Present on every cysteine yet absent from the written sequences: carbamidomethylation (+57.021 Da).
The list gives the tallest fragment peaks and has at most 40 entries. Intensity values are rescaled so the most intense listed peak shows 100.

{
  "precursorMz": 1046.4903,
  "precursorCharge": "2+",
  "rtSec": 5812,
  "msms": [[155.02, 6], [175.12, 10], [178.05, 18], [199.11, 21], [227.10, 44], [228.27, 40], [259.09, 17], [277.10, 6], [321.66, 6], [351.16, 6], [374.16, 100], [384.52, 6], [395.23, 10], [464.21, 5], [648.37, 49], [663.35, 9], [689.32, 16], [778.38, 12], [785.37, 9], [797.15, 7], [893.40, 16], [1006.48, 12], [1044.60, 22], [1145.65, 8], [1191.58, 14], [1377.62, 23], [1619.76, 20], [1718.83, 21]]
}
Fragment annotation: 277.10 [y_2] | 374.16 [y_3] | 663.35 [b_6] | 778.38 [b_7] | 893.40 [b_8] | 1006.48 [b_9] | 1191.58 [b_11] | 1377.62 [b_13] | 689.32 [b_13^2+] | 1619.76 [b_15] | 1718.83 [b_16] | 259.09 [y_2-18] | 199.11 [internal PE-28] | 227.10 [internal PE]
Matches:
#1 PSHDLIDDINAGELEVPEE 0.99
Modifications: none
Molecular formula: C89H138N22O36
Mass error: +0.8 ppm
Bond coverage: 9 of 18
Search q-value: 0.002
Order not shown by the fragments: P1-I6, N10-A11, G12-E13, L14-E15

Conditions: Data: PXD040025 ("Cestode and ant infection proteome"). The material is from Temnothorax nylanderi. Proteins were cut into peptides with trypsin. Instrument: Q Exactive HF, HCD.